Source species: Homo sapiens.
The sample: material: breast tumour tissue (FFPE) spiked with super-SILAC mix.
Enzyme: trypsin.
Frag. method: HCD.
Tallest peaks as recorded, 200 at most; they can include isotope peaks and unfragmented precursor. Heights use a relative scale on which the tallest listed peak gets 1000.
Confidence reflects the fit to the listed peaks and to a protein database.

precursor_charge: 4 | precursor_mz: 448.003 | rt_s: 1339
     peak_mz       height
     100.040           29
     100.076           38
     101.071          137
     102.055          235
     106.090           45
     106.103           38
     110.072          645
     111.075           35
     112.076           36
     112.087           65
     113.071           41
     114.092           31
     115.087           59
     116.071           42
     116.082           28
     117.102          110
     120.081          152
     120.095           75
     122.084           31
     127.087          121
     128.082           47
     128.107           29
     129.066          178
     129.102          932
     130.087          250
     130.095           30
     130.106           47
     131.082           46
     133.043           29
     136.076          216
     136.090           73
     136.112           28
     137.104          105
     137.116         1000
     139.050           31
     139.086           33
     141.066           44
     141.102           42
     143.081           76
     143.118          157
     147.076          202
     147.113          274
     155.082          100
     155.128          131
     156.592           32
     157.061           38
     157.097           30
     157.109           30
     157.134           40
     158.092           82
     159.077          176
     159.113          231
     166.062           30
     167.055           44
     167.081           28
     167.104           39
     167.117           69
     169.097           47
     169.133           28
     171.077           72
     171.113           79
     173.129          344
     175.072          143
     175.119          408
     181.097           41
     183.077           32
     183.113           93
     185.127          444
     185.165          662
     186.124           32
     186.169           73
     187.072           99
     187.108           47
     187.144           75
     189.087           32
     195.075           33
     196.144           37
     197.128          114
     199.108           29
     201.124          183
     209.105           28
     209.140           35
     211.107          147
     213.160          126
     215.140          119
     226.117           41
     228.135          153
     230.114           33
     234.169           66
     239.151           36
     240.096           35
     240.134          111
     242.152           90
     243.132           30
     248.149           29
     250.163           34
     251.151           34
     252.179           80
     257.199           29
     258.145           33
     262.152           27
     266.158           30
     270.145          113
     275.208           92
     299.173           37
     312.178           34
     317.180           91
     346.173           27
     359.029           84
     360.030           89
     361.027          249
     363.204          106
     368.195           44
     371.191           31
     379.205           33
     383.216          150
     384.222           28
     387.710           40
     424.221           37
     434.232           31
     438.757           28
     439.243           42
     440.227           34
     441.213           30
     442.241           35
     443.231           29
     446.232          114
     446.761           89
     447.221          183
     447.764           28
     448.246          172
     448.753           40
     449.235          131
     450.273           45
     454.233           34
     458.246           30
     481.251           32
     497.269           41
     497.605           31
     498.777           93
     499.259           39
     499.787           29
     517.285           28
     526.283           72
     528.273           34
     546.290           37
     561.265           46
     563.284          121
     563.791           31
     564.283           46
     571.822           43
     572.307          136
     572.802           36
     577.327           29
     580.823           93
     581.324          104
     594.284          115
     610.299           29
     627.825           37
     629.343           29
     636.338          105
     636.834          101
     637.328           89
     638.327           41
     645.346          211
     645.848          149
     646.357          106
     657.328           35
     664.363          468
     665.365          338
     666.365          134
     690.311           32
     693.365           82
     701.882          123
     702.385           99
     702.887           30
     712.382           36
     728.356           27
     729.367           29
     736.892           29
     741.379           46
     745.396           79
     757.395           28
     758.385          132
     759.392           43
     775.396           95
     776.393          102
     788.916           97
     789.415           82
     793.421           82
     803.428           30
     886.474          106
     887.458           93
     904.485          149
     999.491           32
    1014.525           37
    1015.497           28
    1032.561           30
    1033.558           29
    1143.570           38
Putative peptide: VISSIEQKTERNEKK
Probability correct: 0.99
Could also be: -
PTMs: none; Bond coverage: 11 of 14; Protein match: 14-3-3 protein beta/alpha (YWHAB, P31946)
Ions assigned:
imm(Q) 101.071
imm(E) 102.055
imm(R-NH3) 112.087
y1-H2O 129.102
y1-NH3 130.087
y1-H2O 13C 130.106
y1 147.113
a2 185.165
a2 13C 186.169
b2 213.160
y2-H2O 257.199
y2 275.208
y12³⁺ 497.269
y12³⁺ 13C 497.605
y13³⁺ 526.283
y9-H2O²⁺ 571.822
y9-NH3²⁺ 572.307
y9²⁺ 580.823
y9²⁺ 13C 581.324
b6 629.343
y10-H2O²⁺ 636.338
y10-H2O²⁺ 13C 636.834
y10²⁺ 645.346
y10²⁺ 13C 645.848
b12²⁺ 693.365
y11²⁺ 701.882
y11²⁺ 13C 702.385
y11²⁺ 13C2 702.887
y12-NH3²⁺ 736.892
y12²⁺ 745.396
b7 757.395
y13²⁺ 788.916
y13²⁺ 13C 789.415
y6 803.428
y7-H2O 886.474
y7-NH3 887.458
y7 904.485
y8 1032.561
y8 13C 1033.558